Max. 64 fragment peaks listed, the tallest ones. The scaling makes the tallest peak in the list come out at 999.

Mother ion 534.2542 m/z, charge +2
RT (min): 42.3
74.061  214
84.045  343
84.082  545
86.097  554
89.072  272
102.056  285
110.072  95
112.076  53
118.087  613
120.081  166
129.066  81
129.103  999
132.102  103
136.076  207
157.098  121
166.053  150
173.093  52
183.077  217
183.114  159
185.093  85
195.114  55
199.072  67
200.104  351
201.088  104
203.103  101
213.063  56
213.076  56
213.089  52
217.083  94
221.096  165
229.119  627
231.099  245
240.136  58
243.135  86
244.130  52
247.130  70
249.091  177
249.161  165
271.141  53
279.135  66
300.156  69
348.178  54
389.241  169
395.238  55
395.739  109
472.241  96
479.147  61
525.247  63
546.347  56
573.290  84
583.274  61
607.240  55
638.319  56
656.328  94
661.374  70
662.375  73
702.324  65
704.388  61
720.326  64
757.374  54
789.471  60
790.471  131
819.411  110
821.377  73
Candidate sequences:
#1 M[+15.9949]TDDKITEV [0.99]
Modifications: oxidation on M1; Intensity explained: 46%; Protein match: Proliferation marker protein Ki-67 (MKI67, P46013); Protein's organism: Homo sapiens; Neutral mass: 1066.494 Da; Order not fixed by the main ion series: M1-T2
Ions assigned: 74.06 [imm(T)]; 84.05 [imm(E-H2O)]; 84.08 [imm(K-NH3)]; 86.10 [imm(L/I)]; 102.06 [imm(E)]; 118.09 [y1]; 185.09 [b2-CH4SO]; 221.10 [a2]; 229.12 [y2-H2O]; 247.13 [y2]; 249.09 [b2]; 348.18 [y3]; 472.24 [int(DDKI)]; 479.15 [b4]; 525.25 [prec-H2O²⁺]; 607.24 [b5]; 656.33 [b6-CH4SO]; 702.32 [b6-H2O]; 704.39 [y6]; 720.33 [b6]; 757.37 [b7-CH4SO]; 819.41 [y7]; 821.38 [b7]

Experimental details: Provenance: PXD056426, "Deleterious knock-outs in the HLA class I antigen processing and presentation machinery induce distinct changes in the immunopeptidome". The sample is from Homo sapiens. Conditions of this sample: strain: HAP1; material: cultured cells; extract: HLA class I immunopeptides (W6/32 immunoprecipitation). There was no protease digestion in this experiment. The instrument in this experiment was Q Exactive HF; ions were fragmented by HCD.